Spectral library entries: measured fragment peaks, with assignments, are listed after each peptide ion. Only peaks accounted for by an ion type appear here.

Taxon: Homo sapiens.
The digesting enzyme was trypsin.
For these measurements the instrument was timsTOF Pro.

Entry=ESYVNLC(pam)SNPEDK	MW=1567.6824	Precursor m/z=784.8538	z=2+
MZ 362.13 INT 25 <b3-H2O>
MZ 380.15 INT 24 <b3>
MZ 451.22 INT 11 <a4>
MZ 461.21 INT 15 <b4-H2O>
MZ 470.22 INT 9 <y4-H2O>
MZ 479.21 INT 18 <b4>
MZ 488.24 INT 75 <y4>
MZ 575.25 INT 9 <b5-H2O>
MZ 585.25 INT 11 <y5-NH3>
MZ 602.27 INT 20 <y5>
MZ 688.33 INT 17 <b6-H2O>
MZ 689.31 INT 65 <y6>
MZ 706.35 INT 23 <b6>
MZ 863.36 INT 97 <y7>
MZ 976.44 INT 50 <y8>
MZ 1090.48 INT 100 <y9>
MZ 1421.61 INT 10 <y12-H2O>
Certainty: near certain

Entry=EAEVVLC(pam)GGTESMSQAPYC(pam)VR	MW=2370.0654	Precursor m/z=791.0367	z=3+
MZ 330.13 INT 4 <b3>
MZ 429.20 INT 18 <b4>
MZ 510.26 INT 10 <b5-H2O>
MZ 528.27 INT 13 <b5>
MZ 611.31 INT 6 <y4>
MZ 623.35 INT 6 <b6-H2O>
MZ 641.35 INT 18 <b6>
MZ 691.31 INT 4 <y5-NH3>
MZ 708.35 INT 100 <y5>
MZ 779.38 INT 38 <y6>
MZ 907.44 INT 24 <y7>
MZ 922.41 INT 4 <y16++>
MZ 994.48 INT 16 <y8>
MZ 1030.49 INT 8 <b10>
MZ 1125.51 INT 6 <y9>
Certainty: near certain

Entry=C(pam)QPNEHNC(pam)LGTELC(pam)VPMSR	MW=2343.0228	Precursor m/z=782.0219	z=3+
MZ 303.11 INT 13 <b2>
MZ 473.22 INT 2 <y4-NH3>
MZ 490.25 INT 49 <y4>
MZ 534.71 INT 5 <b8++>
MZ 535.20 INT 6 <b8++ iso1>
MZ 589.31 INT 14 <y5>
MZ 592.25 INT 3 <internal PNEHN>
MZ 670.28 INT 6 <b11++>
MZ 763.36 INT 34 <y6>
MZ 780.31 INT 3 <b6>
MZ 876.44 INT 17 <y7>
MZ 1005.48 INT 10 <y8>
MZ 1106.52 INT 6 <y9>
MZ 1163.55 INT 6 <y10>
MZ 1181.50 INT 3 <b9>
MZ 1238.51 INT 8 <b10>
MZ 1276.64 INT 4 <y11>
MZ 1321.55 INT 5 <b11-H2O>
MZ 1468.59 INT 22 <b12>
MZ 1581.68 INT 11 <b13>
MZ 1701.80 INT 4 <y14>
MZ 1755.73 INT 7 <b14>
MZ 2024.92 INT 13 <y17-NH3>
MZ 2041.93 INT 100 <y17>
MZ 2344.04 INT 43 <precursor>
Certainty: near certain